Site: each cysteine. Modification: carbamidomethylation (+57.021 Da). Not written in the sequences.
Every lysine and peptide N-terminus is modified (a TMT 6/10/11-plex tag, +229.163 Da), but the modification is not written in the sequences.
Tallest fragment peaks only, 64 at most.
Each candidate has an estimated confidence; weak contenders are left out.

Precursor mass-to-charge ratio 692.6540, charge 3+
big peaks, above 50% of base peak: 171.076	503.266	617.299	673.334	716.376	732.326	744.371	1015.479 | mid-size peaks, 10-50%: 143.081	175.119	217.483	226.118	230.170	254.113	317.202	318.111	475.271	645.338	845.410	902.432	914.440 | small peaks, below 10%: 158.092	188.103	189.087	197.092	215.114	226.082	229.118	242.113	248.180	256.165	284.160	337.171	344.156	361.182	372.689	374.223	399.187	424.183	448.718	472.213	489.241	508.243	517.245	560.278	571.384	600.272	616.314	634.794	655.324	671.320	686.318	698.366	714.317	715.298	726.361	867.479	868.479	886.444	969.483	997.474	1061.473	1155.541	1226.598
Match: SGEP[Oxidation]GAP[Oxidation]GM[Oxidation]P[Oxidation]GLDGAQGER
Estimated confidence: 0.75
Measured neutral mass: 2074.940 Da
Annotation:
- y_1+, 175.119
- y_3+, 361.182
- y_4+, 489.241
- y_5+, 560.278
- y_6+, 617.299
- y_7+, 732.326
- y_8+, 845.410
- y_9+, 902.432
- y_10+, 1015.479
- y_10++, 508.243
- b_1+, 317.202
- b_2+, 374.223
- b_3+, 503.266
- b_4+, 616.314
- b_5+, 673.334
- b_6+, 744.371
- b_8+, 914.440
- b_9+, 1061.473
- y_1-NH3+, 158.092
- y_3-NH3+, 344.156
- y_4-NH3+, 472.213
- y_6-NH3+, 600.272
- y_7-H2O+, 714.317
- y_7-NH3+, 715.298
- y_10-H2O+, 997.474
- y_12-CH4SO+, 1155.541
- b_5-H2O+, 655.324
- b_6-H2O+, 726.361
- a_3+, 475.271
- a_5+, 645.338
- a_6+, 716.376
- a_8+, 886.444
- precursor-CH4SO+++, 671.320
- P[Oxidation]G-CO internal, 143.081
- P[Oxidation]G internal, 171.076
- LD internal, 229.118
- P[Oxidation]GA internal, 242.113
- P[Oxidation]GL internal, 284.160
- P[Oxidation]GM[Oxidation] internal, 318.111
- P[Oxidation]GLD internal, 399.187
- whole tag, 230.170

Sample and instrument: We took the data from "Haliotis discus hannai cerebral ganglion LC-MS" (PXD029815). The sample is from Haliotis discus hannai. Conditions of this sample: run type: fraction series; material: cerebral ganglion; time of day: 00:00 (group D) and 12:00 (group L) mixed in TMT set. The proteins had been digested by trypsin. How were the spectra acquired? On LTQ FT, using HCD.